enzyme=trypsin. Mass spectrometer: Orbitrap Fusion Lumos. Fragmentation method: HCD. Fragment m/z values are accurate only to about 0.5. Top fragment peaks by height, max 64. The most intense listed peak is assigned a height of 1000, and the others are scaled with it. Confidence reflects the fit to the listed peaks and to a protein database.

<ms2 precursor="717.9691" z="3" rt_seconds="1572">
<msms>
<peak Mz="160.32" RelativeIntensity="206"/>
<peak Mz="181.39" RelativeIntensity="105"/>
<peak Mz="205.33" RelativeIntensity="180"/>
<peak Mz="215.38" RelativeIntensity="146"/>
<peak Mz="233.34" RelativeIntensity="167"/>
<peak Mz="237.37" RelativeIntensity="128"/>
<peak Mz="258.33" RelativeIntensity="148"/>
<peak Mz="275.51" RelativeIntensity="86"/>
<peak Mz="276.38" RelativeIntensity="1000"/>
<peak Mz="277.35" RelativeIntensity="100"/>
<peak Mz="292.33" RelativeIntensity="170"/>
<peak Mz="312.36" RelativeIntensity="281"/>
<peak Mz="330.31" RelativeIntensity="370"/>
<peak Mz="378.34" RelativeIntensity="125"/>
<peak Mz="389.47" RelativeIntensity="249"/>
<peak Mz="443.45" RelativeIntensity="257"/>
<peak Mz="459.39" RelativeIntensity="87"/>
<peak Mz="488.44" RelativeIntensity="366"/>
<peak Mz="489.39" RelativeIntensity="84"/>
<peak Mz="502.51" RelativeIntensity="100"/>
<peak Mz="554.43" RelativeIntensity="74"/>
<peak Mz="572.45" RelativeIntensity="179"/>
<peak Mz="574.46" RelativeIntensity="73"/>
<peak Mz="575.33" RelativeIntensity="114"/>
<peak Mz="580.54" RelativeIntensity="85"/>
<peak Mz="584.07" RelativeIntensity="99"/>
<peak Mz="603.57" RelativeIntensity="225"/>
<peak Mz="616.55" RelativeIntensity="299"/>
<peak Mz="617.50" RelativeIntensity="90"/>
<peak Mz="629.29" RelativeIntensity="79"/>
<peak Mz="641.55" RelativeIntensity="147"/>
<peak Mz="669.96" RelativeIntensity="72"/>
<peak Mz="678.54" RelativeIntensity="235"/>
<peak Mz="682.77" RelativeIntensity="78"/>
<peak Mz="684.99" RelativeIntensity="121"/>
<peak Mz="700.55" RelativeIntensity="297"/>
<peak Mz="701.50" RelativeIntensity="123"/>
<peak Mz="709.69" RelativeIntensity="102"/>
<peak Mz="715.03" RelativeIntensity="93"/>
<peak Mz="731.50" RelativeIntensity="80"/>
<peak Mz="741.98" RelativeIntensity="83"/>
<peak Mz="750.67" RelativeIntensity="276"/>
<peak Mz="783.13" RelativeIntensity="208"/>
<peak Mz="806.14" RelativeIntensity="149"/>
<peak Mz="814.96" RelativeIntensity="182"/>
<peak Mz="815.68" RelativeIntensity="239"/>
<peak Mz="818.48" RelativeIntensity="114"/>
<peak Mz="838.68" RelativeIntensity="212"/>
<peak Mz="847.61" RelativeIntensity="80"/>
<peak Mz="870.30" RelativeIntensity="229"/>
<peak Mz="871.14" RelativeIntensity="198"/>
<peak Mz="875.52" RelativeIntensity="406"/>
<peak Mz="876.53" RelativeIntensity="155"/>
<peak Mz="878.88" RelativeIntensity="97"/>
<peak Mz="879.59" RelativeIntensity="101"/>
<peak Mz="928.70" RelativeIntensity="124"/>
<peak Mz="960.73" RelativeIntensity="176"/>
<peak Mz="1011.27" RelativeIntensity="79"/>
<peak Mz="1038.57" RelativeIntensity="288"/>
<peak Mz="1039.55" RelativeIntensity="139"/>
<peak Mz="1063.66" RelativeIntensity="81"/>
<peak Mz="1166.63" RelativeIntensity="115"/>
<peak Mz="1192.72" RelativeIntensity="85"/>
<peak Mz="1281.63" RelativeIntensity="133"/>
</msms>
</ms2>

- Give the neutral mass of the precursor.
  By the relation M = (m/z − 1.00728) × 3, M is 2150.885 Da.

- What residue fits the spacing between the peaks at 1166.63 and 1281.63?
  The residue matching the gap of 115.00 is aspartate (D), residue mass 115.03.

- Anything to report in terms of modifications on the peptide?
  Yes. To report: oxidation on M7.

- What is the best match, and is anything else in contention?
  MTYQEAM(+15.99)DQYGSDKPDTR
Confidence: 0.99

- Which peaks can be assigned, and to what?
  205.33 [a2], 233.34 [b2], 258.33 [y2-H2O], 276.38 [y2], 378.34 [b3-H2O], 488.44 [y4], 489.39 [y4 isotope], 584.07 [y10 2+], 616.55 [y5], 617.50 [y5 isotope], 641.55 [y11 2+], 715.03 [y12 2+], 731.50 [y6], 750.67 [y13 2+], 814.96 [y14 2+], 818.48 [y7], 875.52 [y8], 876.53 [y8 isotope], 960.73 [y16 2+], 1011.27 [y17 2+], 1038.57 [y9], 1039.55 [y9 isotope], 1166.63 [y10], 1281.63 [y11]

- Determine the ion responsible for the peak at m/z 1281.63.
  m/z 1281.63 represents y11, namely the last 11 residues (DQYGSDKPDTR), charge 1+.

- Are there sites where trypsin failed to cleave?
  None.

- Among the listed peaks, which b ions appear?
  b2.

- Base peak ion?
  m/z 276.38: y2, the last 2 residues (TR), charge 1+.